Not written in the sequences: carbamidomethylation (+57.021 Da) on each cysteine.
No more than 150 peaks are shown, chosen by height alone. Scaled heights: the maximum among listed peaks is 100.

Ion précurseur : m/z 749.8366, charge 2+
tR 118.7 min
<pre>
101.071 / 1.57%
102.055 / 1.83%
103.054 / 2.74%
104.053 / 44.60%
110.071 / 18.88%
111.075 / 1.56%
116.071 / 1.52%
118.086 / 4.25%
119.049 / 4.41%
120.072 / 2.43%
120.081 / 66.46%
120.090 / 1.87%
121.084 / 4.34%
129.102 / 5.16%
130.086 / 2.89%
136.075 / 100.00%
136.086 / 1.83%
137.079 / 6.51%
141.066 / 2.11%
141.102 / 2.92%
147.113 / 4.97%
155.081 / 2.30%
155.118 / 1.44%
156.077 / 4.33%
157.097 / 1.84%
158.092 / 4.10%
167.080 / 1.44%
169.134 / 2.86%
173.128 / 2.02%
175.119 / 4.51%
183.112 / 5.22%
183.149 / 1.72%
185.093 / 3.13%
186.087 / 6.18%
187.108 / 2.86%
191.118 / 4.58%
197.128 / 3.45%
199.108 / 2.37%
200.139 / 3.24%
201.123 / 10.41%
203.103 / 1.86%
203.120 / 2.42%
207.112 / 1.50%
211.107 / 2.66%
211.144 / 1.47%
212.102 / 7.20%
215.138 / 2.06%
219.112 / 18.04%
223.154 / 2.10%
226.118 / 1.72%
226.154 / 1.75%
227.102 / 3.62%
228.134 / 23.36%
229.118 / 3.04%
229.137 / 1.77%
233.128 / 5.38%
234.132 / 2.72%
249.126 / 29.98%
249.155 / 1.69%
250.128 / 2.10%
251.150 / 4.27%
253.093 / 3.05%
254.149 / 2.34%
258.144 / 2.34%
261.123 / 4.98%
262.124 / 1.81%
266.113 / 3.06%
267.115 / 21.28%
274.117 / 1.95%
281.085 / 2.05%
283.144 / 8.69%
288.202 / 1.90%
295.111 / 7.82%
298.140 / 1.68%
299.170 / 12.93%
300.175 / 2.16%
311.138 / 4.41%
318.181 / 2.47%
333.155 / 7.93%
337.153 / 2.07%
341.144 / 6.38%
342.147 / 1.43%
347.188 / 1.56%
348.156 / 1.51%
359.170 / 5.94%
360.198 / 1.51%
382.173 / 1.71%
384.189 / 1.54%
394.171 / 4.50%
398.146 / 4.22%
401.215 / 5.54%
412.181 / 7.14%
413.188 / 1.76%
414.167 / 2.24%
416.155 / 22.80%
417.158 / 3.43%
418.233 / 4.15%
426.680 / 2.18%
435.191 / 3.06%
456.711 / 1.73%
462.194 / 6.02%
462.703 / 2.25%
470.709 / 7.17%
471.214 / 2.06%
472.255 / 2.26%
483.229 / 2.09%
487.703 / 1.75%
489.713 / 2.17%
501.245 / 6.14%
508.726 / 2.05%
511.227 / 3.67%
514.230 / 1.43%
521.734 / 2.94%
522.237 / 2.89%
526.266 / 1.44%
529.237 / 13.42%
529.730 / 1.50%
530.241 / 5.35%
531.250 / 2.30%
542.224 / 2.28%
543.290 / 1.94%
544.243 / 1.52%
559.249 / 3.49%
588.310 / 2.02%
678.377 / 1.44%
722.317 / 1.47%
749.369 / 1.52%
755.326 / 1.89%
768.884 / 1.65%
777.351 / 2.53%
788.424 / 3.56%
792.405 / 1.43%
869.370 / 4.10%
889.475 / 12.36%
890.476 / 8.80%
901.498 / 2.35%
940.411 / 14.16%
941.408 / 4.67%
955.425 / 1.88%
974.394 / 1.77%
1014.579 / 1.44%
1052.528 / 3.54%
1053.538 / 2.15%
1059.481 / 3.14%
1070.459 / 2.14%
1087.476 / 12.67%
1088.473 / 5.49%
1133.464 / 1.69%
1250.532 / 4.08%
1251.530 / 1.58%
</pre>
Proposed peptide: YDHLPENAFYMV (99%)
Mods: none
Mass error: -0.8 ppm
Bond coverage: 8 of 11
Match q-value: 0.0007
Residues whose order the peaks leave open: Y1-H3, P5-E6
Annotation: [(136.075, "Imm-Y"), (120.081, "Imm-F"), (104.053, "Imm-M"), (249.126, "y2"), (416.155, "b3"), (267.115, "internal-YM-CO"), (110.071, "Imm-H"), (219.112, "internal-AF"), (940.411, "b8"), (529.237, "b4"), (1087.476, "b9"), (283.144, "internal-FY-CO"), (333.155, "internal-NAF"), (295.111, "internal-YM"), (470.709, "b8²⁺"), (412.181, "y3"), (137.079, "Imm-Y+i"), (341.144, "internal-PEN"), (186.087, "internal-NA"), (501.245, "a4"), (462.194, "b8-NH3²⁺"), (1088.473, "b9+i"), (530.241, "b4+i"), (941.408, "b8+i"), (191.118, "internal-AF-CO"), (311.138, "internal-FY"), (121.084, "Imm-F+i"), (251.150, "internal-HL"), (118.086, "y1"), (398.146, "b3-H2O"), (158.092, "internal-NA-CO"), (869.370, "b7"), (1250.532, "b10"), (511.227, "b4-H2O"), (227.102, "internal-PE"), (559.249, "y4"), (417.158, "b3+i"), (1059.481, "a9"), (435.191, "b7²⁺"), (253.093, "internal-DH"), (199.108, "internal-PE-CO"), (426.680, "b7-NH3²⁺"), (1070.459, "b9-NH3"), (223.154, "internal-HL-CO"), (250.128, "y2+i"), (471.214, "b8²⁺+i"), (755.326, "b6"), (102.055, "Imm-E"), (413.188, "y3+i"), (183.149, "internal-LP-CO"), (382.173, "internal-AFY"), (1251.530, "b10+i"), (111.075, "Imm-H+i"), (544.243, "b9²⁺"), (211.144, "internal-LP"), (342.147, "internal-PEN+i")]

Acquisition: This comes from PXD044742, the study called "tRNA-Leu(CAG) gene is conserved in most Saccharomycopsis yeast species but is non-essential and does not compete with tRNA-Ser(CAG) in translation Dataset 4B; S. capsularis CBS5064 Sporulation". In terms of species, the sample is from Saccharomycopsis capsularis. Cells scraped from sporulation plates; PreOmics iST lysis, reduction, alkylation, LysC/trypsin digestion, with or without iST fractionation; C18 nanoLC (60 or 180 min) on Q Exactive, data-dependent top-12 HCD. Experimental condition: strain: CBS 5064; material: cells; treatment: sporulation conditions; medium: YM agar; time: 24 days at 25 °C. The peptides come from proteins digested with trypsin. Fragment spectra were generated by HCD and measured on Q Exactive.